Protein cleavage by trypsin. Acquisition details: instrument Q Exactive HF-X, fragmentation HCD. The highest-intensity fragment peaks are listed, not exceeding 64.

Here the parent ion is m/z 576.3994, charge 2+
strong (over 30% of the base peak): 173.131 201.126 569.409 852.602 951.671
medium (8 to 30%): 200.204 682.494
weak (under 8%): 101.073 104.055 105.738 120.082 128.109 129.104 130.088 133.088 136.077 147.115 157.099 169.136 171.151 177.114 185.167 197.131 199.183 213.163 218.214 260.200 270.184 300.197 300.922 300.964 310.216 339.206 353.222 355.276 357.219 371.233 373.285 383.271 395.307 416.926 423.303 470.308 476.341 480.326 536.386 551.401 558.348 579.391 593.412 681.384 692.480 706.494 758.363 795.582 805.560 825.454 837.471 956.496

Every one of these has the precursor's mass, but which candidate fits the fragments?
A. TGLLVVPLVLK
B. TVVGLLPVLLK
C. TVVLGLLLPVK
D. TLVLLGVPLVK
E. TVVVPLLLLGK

(B)
Counting the matched b and y ions gives 3 for A, 12 for B, 8 for C, 1 for D and 6 for E.

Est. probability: 99%
Fragment annotation: 129.104: y1-H2O; 130.088: y1-NH3; 147.115: y1; 157.099: internal VG; 169.136: internal PV-CO; 173.131: a2; 185.167: internal VL-CO; 197.131: internal PV; 201.126: b2; 213.163: internal VL; 260.200: y2; 270.184: internal VGL; 300.197: b3; 310.216: internal LPV; 339.206: b4-H2O; 355.276: y3-H2O; 357.219: b4; 373.285: y3; 383.271: internal VGLL; 423.303: internal LLPV; 470.308: b5; 476.341: y9(2+); 569.409: y5; 682.494: y6; 795.582: y7; 852.602: y8; 951.671: y9